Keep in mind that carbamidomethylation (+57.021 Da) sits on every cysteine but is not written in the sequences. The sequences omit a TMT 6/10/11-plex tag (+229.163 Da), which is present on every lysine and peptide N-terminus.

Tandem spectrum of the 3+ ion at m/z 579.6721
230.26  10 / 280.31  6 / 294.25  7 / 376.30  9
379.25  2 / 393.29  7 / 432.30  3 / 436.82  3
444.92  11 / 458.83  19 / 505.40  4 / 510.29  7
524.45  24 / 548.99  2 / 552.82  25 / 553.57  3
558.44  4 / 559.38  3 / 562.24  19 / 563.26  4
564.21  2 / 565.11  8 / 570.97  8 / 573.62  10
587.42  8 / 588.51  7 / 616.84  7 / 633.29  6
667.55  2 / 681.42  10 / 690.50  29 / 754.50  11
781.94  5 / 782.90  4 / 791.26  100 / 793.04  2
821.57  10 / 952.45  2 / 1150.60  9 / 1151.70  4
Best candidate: KPTMMGAGEK [confident]
Mass error: +0.7 ppm; Explained intensity: 52%; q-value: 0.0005; Organism: Paratrimastix pyriformis; Termini: one end was not made by the enzyme; Order not shown by the fragments: P2-T3
Peak labels: 294.25 = b1++, 376.30 = y1, 393.29 = b3++, 458.83 = b4++, 505.40 = y2, 524.45 = b5++, 552.82 = b6++, 562.24 = y3, 563.26 = y3 13C, 573.62 = parent-H2O+++, 587.42 = b1, 616.84 = b8++, 633.29 = y4, 667.55 = b2-NH3, 681.42 = b9++, 690.50 = y5, 821.57 = y6, 952.45 = y7, 1150.60 = y9, 1151.70 = y9 13C

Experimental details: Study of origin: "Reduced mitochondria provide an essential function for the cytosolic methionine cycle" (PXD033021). The sample comes from Paratrimastix pyriformis. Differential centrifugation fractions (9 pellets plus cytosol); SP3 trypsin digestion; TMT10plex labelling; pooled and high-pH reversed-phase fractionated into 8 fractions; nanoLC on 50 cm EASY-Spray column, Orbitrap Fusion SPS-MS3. The sample: material: cells; tmt channels: differential centrifugation subcellular fractions (LOPIT). Proteins were cut into peptides with trypsin. Data were collected with CID fragmentation on Orbitrap Fusion. Fragments were measured at unit resolution, so match them within 0.5 m/z.